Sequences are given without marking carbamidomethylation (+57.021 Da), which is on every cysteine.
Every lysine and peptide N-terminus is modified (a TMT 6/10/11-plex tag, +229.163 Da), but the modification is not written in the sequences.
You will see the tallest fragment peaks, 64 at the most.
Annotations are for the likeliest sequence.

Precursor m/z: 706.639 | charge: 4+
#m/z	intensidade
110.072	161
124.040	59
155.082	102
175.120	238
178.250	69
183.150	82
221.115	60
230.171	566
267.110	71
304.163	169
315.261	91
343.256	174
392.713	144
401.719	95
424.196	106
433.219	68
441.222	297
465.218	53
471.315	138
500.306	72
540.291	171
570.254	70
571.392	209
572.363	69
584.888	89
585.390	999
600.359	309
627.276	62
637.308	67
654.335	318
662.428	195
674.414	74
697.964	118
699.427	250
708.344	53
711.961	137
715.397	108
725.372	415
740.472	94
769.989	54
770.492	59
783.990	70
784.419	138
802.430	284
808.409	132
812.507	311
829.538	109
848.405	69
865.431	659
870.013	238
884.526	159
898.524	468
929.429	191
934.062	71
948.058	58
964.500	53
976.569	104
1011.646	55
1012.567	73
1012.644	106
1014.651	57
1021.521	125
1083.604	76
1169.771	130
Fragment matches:
110.072: H immonium
155.082: int(PG)
175.120: y1+
221.115: y3++
230.171: intact tag
267.110: int(HE)
304.163: y2+
315.261: a1+
343.256: b1+
424.196: y3-NH3+
433.219: y8-CH4SO++
441.222: y3+
465.218: y8++
471.315: b2+
540.291: y4+
572.363: a3+
585.390: b6++
600.359: b3+
637.308: y5-NH3+
654.335: y5+
662.428: b8++
699.427: b4+
708.344: y6-NH3+
711.961: b9++
725.372: y6+
740.472: b10++
783.990: b11++
808.409: y7-CH4SO+
812.507: b5+
865.431: y8-CH4SO+
870.013: b13++
898.524: b14++
929.429: y8+
948.058: b15++
964.500: y9-CH4SO+
976.569: b16++
1021.521: y10-CH4SO+
1169.771: b6+
Ranking:
#1 LQEVLKPGVGSGN[+0.9840]GVGM[+15.9949]ANVHER: high, 90%
Bonds covered: 20 of 22; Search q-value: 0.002; From protein: histidine kinase (Dhaf_1339, B8G277); Protein positions: 363-385; Stretches of unproven order: P7-G8, G12-N13

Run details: Material from Desulfitobacterium hafniense DCB-2 was analysed. Conditions of this sample: strain: DCB-2; material: cells; extract: OFF-Gel peptide fraction; fraction: 05. Digestion protease: trypsin. Spectra from Orbitrap Fusion Lumos, fragmentation method HCD.